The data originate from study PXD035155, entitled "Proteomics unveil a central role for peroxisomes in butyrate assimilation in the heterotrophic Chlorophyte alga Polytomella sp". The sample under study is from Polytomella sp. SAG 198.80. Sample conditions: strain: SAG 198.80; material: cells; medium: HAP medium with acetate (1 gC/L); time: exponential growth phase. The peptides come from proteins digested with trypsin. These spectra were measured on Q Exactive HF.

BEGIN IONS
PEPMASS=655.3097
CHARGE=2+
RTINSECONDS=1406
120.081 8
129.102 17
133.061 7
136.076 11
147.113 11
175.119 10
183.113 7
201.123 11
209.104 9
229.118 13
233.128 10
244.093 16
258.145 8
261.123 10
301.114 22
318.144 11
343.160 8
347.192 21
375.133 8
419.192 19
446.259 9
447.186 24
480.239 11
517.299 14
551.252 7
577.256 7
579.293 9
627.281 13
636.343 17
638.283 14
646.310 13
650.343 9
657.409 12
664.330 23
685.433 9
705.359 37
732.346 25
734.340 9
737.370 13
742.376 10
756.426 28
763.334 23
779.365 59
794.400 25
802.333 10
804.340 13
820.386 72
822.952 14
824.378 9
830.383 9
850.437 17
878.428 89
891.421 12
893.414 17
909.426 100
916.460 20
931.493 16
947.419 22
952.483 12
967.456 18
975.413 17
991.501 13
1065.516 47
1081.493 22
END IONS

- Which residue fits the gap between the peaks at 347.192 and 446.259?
  The residue matching the gap of 99.067 is valine (V), residue mass 99.068.

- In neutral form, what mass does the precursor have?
  1308.605 Da, calculated as (m/z − 1.00728) × 2.

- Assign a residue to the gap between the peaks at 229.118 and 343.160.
  Subtraction gives 114.042, which matches the residue mass of asparagine (N) (114.043).

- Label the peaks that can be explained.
  120.081,imm(F)
129.102,y1-H2O
147.113,y1
201.123,a2
229.118,b2
258.145,y2-H2O
343.160,b3
347.192,y3
375.133,internal DGMA
446.259,y4
517.299,y5
705.359,y7
820.386,y8
967.456,y9
1081.493,y10

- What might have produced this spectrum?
  LDNFDGMAVAEK
How sure: very strong
Also possible: -

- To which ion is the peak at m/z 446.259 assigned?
  The peak at m/z 446.259 is assigned to y4, which represents the last 4 residues (VAEK), charge 1+.

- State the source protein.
  Clathrin heavy chain (PPAR00522_LOCUS12783, A0A7S0V4E8, Polytomella parva), residues 1053 to 1064.

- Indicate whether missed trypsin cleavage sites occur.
  No missed cleavages.

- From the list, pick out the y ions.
  y1, y3, y4, y5, y7, y8, y9 and y10.